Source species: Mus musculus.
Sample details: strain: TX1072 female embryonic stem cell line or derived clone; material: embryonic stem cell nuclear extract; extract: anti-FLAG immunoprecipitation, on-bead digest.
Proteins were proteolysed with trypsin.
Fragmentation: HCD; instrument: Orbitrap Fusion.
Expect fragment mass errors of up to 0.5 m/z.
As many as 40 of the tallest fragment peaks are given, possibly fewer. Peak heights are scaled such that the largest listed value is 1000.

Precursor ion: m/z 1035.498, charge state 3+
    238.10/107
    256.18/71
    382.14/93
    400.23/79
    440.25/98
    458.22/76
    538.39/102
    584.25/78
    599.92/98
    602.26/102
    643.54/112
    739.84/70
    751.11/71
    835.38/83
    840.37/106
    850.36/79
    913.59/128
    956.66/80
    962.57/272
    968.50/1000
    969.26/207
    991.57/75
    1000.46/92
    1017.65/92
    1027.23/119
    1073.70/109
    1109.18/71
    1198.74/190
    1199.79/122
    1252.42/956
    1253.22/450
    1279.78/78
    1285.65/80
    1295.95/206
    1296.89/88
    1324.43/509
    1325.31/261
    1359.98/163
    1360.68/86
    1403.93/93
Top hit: DSPSAGSPMEQSESTLSQSPTSPTTRPTLK
Confidence in the match: 0.90
Modified residues: none | Elemental formula: C127H210N36O52S | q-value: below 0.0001 | Protein match: Rho guanine nucleotide exchange factor 17 (Arhgef17, Q80U35) | Location: 498-527 | Neutral mass: 3103.472 Da | Residues whose order the peaks leave open: D1-S2, P3-S4, A5-G6, P8-E10, Q11-L16, S17-Q18, P20-T21, P23-K30
Marked peaks: 913.59 -> y8 | 1000.46 -> y9 | 1198.74 -> y11 | 599.92 -> y11(2+) | 643.54 -> y12(2+) | 751.11 -> y14(2+) | 1073.70 -> y20(2+) | 1252.42 -> y23(2+) | 835.38 -> y23(3+) | 1295.95 -> y24(2+) | 1359.98 -> y26(2+) | 968.50 -> y28(3+) | 602.26 -> b7 | 584.25 -> b7-H2O | 440.25 -> b5-H2O or y4-H2O | 1324.43 -> y25(2+) or b26(2+) | 1199.79 -> y11 M+1